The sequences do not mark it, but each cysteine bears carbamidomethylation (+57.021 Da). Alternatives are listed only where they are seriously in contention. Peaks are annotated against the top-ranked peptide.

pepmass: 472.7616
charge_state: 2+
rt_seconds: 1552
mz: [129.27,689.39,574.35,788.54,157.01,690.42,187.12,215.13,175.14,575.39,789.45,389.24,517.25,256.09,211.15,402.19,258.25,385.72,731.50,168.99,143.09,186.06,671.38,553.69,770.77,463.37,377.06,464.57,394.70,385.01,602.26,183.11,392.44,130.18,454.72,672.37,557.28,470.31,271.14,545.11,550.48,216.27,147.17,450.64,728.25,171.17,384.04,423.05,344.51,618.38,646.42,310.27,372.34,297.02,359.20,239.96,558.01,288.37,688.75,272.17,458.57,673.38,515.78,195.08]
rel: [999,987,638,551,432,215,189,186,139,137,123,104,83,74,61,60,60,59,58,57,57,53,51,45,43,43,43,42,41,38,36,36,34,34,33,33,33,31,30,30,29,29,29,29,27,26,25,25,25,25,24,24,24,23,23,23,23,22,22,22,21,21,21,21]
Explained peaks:
175.14,y1
288.37,y2
389.24,y3
517.25,y4
574.35,y5
689.39,y6
788.54,y7
157.01,b2
256.09,b3
557.28,y5-NH3
671.38,y6-H2O
129.27,a2
575.39,y5 13C
690.42,y6 13C
789.45,y7 13C
Peptide call: GVVDGQTIR (near certain, 99%)
Calculated mass: 943.5087 Da | Mass error: -0.0 ppm | Share of listed intensity explained: 70% | Bond coverage: 7 of 8 | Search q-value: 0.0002 | Source protein: DnaJ domain-containing protein (KEC54_24030, A0A2N9AKA5) | Organism: Methylorubrum extorquens | Order not shown by the fragments: G1-V2

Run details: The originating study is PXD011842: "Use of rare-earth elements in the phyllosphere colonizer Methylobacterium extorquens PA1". Organism(s): Methylorubrum extorquens PA1. The sample: strain: PA1; material: bacterial cells; setting: in planta (Arabidopsis thaliana phyllosphere). Enzymatic digestion was performed using trypsin. Acquired on Orbitrap Fusion with HCD. Fragment masses are of low resolution, good to about 0.5 m/z.